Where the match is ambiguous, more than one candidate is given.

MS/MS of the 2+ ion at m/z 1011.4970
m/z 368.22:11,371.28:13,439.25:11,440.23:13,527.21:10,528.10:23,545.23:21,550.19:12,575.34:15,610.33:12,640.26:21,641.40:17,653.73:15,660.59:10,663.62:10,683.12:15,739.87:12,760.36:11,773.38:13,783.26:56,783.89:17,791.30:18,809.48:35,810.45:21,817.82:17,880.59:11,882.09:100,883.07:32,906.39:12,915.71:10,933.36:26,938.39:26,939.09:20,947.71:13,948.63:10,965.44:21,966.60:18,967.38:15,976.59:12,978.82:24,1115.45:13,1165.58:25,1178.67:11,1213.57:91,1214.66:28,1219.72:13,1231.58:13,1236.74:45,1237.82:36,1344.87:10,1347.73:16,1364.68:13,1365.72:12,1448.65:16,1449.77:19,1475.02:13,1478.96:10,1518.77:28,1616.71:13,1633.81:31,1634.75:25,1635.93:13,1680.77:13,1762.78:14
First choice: (fo)-ENADSLQASLRPHADELK (90%)
Modifications: formylation on the N-terminus
Elemental formula: C84H136N26O32
Calculated monoisotopic mass: 2020.9814 Da
Precursor error: -1.0 ppm
Intensity explained: 58%
Cleavages seen: 11 of 17
Source protein: Apolipoprotein A-IV (APOA4, P06727)
Position in protein: 170-187
Neutral mass: 2020.979 Da
Order taken from the database: E1-D4, S9-L10, P12-H13, L17-K18
Peak assignments: 882.09 b16++, 1213.57 b11, 783.26 y14++, 1236.74 y11, 1237.82 y11 M+1, 809.48 y7, 1633.81 b15, 1518.77 b14, 1214.66 b11 M+1, 1634.75 b15 M+1, 1165.58 y10, 528.10 b5-NH3, 810.45 y7 M+1, 545.23 b5, 640.26 b6-H2O, 965.44 y8, 1347.73 y12-NH3, 683.12 y12++, 575.34 y5, 1762.78 b16, 371.28 y3-H2O, 1219.72 y11-NH3, 1364.68 y12, 440.23 b4-H2O, 1616.71 b15-NH3, 1365.72 y12 M+1, 527.21 b5-H2O

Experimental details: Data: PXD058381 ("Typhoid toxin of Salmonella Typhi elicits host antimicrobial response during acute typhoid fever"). The sample was sourced from Homo sapiens. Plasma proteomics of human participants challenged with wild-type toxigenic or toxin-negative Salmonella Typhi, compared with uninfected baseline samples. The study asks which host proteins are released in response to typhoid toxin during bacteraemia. Sample details: material: blood plasma, immunodepleted of 14 abundant proteins. Proteins were digested with trypsin. The instrument was LTQ Orbitrap Elite, and the fragmentation method was CID. Low-resolution MS/MS; allow 0.5 m/z on fragment masses.